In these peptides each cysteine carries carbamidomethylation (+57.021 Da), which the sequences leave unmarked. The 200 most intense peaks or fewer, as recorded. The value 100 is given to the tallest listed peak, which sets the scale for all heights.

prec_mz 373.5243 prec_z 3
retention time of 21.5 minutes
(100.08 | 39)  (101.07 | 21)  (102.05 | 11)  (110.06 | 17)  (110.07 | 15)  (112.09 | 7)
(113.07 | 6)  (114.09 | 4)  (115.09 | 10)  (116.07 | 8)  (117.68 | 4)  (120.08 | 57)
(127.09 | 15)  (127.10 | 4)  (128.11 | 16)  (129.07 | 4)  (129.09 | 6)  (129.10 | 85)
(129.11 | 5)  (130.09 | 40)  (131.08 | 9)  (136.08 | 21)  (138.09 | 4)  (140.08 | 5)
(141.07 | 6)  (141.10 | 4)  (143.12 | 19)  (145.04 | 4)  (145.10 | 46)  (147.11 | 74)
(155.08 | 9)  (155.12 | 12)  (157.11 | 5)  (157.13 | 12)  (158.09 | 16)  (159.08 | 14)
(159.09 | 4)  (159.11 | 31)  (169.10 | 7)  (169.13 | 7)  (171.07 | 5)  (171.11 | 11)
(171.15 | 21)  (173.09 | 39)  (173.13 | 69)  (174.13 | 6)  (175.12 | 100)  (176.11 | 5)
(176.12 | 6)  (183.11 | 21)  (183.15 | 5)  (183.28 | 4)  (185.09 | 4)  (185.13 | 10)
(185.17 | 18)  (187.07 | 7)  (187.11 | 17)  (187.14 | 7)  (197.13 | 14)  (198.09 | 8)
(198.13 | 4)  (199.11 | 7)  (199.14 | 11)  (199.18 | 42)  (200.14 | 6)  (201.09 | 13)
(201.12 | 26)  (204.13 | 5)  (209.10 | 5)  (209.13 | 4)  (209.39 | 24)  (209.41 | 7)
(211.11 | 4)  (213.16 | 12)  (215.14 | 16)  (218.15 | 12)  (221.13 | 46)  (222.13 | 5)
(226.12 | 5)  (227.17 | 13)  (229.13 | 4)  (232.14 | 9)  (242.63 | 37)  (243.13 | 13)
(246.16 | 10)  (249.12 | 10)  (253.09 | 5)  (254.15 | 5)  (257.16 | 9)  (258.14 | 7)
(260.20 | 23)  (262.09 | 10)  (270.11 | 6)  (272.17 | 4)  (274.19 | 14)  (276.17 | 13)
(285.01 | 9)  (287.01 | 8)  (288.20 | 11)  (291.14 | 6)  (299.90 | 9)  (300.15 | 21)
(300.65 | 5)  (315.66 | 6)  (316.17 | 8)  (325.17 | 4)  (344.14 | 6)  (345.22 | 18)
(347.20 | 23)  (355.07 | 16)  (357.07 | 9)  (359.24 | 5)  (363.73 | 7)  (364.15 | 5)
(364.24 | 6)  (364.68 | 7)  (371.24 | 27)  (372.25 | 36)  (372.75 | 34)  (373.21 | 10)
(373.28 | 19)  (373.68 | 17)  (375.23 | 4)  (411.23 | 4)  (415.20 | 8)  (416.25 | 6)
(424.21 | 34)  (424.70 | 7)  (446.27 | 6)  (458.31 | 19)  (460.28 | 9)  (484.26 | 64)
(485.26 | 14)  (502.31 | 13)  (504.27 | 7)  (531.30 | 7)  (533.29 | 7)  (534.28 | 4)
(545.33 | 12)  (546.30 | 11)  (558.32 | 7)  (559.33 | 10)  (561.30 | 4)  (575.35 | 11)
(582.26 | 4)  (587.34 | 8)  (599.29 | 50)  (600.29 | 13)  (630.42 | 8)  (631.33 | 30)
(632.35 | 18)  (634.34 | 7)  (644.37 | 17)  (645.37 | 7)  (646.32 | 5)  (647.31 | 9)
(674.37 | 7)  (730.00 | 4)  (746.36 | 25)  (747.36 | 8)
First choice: ATVTFDHATR
Certainty: almost certain
Modified residues: none; Chemical formula: C48H75N15O16; Share of listed intensity explained: 29%; Cleavages seen: 8 of 9; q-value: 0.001
Peak labels: [(110.07, "H immonium"), (112.09, "R-NH3 immonium"), (120.08, "F immonium"), (129.11, "R immonium"), (145.10, "a2"), (155.08, "b2-H2O"), (157.11, "y1-H2O"), (158.09, "y1-NH3"), (173.09, "b2"), (175.12, "y1"), (176.12, "y1 iso1"), (242.63, "y4^2"), (243.13, "y4^2 iso1"), (254.15, "b3-H2O"), (276.17, "y2"), (291.14, "y5-H2O^2"), (300.15, "y5^2"), (300.65, "y5^2 iso1"), (347.20, "y3"), (364.15, "internal TFD"), (364.68, "y6-H2O^2"), (415.20, "y7-H2O^2"), (424.21, "y7^2"), (424.70, "y7^2 iso1"), (484.26, "y4"), (485.26, "y4 iso1"), (582.26, "y5-NH3"), (599.29, "y5"), (600.29, "y5 iso1"), (746.36, "y6"), (747.36, "y6 iso1")]

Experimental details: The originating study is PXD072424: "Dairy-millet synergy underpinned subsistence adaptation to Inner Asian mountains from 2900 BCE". Sample details: organism: Homo sapiens; material: dental calculus; extract: EDTA demineralization, FASP tryptic digest. The peptides result from digestion with trypsin. Analysis was carried out on Q Exactive HF.